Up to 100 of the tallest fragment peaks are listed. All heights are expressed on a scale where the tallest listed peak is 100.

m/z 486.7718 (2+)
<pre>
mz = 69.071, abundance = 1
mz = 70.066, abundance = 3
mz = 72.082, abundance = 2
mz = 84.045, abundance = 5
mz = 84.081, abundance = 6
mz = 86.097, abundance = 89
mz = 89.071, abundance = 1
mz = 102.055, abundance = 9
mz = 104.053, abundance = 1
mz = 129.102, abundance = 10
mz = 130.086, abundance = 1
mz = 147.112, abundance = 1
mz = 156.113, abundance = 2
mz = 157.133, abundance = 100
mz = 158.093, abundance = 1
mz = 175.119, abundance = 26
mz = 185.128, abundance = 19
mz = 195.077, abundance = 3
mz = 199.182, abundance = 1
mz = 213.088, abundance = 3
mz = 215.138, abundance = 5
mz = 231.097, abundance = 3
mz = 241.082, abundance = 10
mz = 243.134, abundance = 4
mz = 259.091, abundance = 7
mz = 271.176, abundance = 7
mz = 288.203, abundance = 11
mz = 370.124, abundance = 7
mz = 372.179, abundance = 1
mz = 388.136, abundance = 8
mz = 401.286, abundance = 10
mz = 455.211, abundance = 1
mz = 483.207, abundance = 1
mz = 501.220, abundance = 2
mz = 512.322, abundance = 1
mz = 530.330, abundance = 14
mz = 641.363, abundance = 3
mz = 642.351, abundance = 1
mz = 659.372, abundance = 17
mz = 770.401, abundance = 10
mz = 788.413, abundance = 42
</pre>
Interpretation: AIEEEILR (0.99)
Calculated monoisotopic mass: 971.5288 Da | Precursor error: +0.3 ppm | Backbone bonds with an ion: 6 of 7 | Observed mass: 971.529 Da
Assigned peaks: 175.12 = y1 +R | 288.20 = y2 +L | 401.29 = y3 +I | 530.33 = y4 +E | 659.37 = y5 +E | 788.41 = y6 +E | 185.13 = b2 +AI | 158.09 = y1-NH3 | 271.18 = y2-NH3 | 512.32 = y4-H2O | 641.36 = y5-H2O | 642.35 = y5-NH3 | 770.40 = y6-H2O | 157.13 = a2 | 215.14 = int. IE-CO | 231.10 = int. EE-CO | 241.08 = int. EE-H2O | 243.13 = int. IE | 259.09 = int. EE | 370.12 = int. EEE-H2O | 372.18 = int. IEE | 388.14 = int. EEE | 501.22 = int. IEEE | 84.05 = imm. E-H2O | 86.10 = imm. L/I | 102.06 = imm. E

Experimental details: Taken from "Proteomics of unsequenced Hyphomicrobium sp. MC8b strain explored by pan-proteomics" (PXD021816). The sample comes from Hyphomicrobium sp. MC8b. The sample: strain: MC8b; material: cells; medium: mineral minimal medium; time: exponential phase; genome: PRJEB40967. Peptides were generated by digestion with trypsin. The data come from Q Exactive HF.